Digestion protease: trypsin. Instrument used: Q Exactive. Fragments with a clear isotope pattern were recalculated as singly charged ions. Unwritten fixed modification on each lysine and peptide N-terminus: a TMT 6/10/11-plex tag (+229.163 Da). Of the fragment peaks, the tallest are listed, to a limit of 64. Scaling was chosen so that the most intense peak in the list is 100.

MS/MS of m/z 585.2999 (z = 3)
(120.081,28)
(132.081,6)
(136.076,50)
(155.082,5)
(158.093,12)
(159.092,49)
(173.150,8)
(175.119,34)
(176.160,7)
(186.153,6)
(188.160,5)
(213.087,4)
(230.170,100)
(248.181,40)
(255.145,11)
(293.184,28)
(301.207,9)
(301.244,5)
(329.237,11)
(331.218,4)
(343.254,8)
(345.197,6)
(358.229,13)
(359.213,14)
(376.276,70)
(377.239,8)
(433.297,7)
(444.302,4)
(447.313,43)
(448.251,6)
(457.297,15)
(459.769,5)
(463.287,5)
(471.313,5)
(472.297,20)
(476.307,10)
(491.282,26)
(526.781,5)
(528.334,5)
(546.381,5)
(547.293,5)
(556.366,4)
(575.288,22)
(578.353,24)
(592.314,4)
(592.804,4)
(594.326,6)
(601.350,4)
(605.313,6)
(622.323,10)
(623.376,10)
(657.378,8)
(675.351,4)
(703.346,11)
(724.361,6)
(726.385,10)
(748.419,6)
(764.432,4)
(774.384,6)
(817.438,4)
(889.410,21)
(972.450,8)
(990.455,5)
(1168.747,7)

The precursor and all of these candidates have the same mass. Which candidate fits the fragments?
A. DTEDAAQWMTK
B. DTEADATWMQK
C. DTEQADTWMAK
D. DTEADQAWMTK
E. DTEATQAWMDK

DTEQADTWMAK, choice C.

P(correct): 99%
Fragment ions:
- 230.170: whole tag
- 376.276: y1
- 159.092: immonium W
- 447.313: y2
- 578.353: y3
- 575.288: b3
- 889.410: b6
- 703.346: b4
- 972.450: b7-H2O
- 345.197: b1
- 774.384: b5
- 547.293: a3
- 990.455: b7
- 675.351: a4
- 764.432: y4